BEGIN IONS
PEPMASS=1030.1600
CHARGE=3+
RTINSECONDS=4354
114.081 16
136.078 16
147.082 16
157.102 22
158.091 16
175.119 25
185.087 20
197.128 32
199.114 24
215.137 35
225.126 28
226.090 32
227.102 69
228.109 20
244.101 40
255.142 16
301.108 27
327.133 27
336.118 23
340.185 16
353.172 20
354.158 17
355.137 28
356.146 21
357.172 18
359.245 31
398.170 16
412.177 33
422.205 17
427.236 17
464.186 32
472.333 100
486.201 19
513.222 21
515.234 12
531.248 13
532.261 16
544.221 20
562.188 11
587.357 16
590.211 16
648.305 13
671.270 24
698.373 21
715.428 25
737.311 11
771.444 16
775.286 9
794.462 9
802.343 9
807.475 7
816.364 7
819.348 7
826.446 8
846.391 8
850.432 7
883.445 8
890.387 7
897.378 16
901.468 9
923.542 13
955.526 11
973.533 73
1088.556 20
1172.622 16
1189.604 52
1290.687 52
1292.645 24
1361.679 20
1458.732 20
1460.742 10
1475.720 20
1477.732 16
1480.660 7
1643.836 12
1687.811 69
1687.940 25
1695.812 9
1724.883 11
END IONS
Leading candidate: ELQDQGYDIPELPDNATTDEEKDILAR - very likely
Molecular formula: C131H206N34O52; Precursor mass error: +2.0 ppm; Explained intensity: 35%; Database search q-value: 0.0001; Taxon: Corynebacterium glutamicum; Measured neutral mass: 3087.458 Da; Residues the ladder does not order: E1-L12, P13-D14, A16-T17, E20-K22, L25-A26
Fragment ions: 136.078 (immonium Y); 158.091 (y1-17); 175.119 (y1); 215.137 (a2); 225.126 (b2-18); 336.118 (internal GYD); 340.185 (internal IPE); 359.245 (y3); 472.333 (y4); 587.357 (y5); 816.364 (b7-18); 955.526 (y8-18); 973.533 (y8); 1088.556 (y9); 1189.604 (y10); 1361.679 (y12); 1458.732 (y13-17); 1475.720 (y13); 1687.811 (y15)

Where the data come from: Sample organism: Corynebacterium glutamicum ATCC 13032. Conditions of this sample: strain: ATCC 13032; genotype: wild type; material: cells; medium: glucose minimal medium; time: late exponential phase; treatment: regular iron; dose: 36 µM iron. Proteolysis was carried out with trypsin. Mass spectrometer used: TripleTOF 6600.